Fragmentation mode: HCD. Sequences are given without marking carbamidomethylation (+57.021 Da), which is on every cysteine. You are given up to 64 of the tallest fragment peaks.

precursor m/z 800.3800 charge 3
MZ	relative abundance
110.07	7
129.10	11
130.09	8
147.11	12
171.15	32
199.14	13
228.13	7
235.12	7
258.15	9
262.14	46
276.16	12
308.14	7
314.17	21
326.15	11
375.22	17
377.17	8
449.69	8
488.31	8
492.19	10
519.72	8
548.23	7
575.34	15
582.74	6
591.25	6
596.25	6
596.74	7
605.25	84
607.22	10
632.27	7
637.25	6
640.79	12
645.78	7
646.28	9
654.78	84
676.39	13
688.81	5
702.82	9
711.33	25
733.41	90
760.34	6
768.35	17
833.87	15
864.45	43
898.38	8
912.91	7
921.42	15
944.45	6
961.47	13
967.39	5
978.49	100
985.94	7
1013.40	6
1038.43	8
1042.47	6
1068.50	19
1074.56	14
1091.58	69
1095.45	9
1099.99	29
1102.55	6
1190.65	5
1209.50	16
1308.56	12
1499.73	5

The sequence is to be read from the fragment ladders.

Neutral mass 2398.118 Da (precursor m/z 800.3800, 3+).

y series (read from the C-terminus; start 19.018, water plus a proton):
y1 147.11: +128.09 = K
y2 276.16: +129.05 = E
y3 375.22: +99.06 = V
y4 488.31: +113.09 = L/I
y5 575.34: +87.03 = S
y6 676.39: +101.05 = T
y7 733.41: +57.02 = G
y8 864.45: +131.04 = M
y9 978.49: +114.04 = N
y10 1091.58: +113.09 = L/I
y11 1190.65: +99.07 = V
Interval from the last y ion to the full peptide (MH+): 1208.48 = residues left unassigned

Series: b; read from: N-terminus; start: a proton (1.007):
b? 326.15: +325.14 = residues left unassigned
b? 967.39: +641.24 = residues left unassigned
b? 1038.43: +71.04 = A
b? 1095.45: +57.02 = G
b? 1209.50: +114.05 = N
b? 1308.56: +99.06 = V

So far the sequence reads <325.14><641.24>AGNVLNMGTSLVEK, with masses in place of the unread parts. I and L are not distinguished.

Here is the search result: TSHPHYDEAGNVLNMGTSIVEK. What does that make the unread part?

The gap of 325.14 is TSH, calculated 325.139.
The gap of 641.24 is PHYDE, calculated 641.245.
Its calculated mass is 2398.122 Da, and the precursor gives 2398.118.

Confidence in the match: 0.99
Peak identities: {"110.07": "H immonium", "129.10": "y(1)-H2O+", "130.09": "y(1)-NH3+", "147.11": "y(1)+", "228.13": "int. LN", "235.12": "int. HP", "258.15": "y(2)-H2O+", "276.16": "y(2)+", "308.14": "b(3)-H2O+", "326.15": "b(3)+", "375.22": "y(3)+", "488.31": "y(4)+", "519.72": "b(9)++", "548.23": "b(10)++", "575.34": "y(5)+", "596.25": "b(11)-H2O++", "596.74": "b(11)-NH3++", "605.25": "b(11)++", "645.78": "b(12)-H2O++", "646.28": "b(12)-NH3++", "654.78": "b(12)++", "676.39": "y(6)+", "702.82": "b(13)-NH3++", "711.33": "b(13)++", "733.41": "y(7)+", "768.35": "b(14)++", "833.87": "b(15)++", "864.45": "y(8)+", "912.91": "b(17)++", "961.47": "y(9)-NH3+", "967.39": "b(8)+", "978.49": "y(9)+", "1038.43": "b(9)+", "1074.56": "y(10)-NH3+", "1091.58": "y(10)+", "1095.45": "b(10)+", "1190.65": "y(11)+", "1209.50": "b(11)+", "1308.56": "b(12)+"}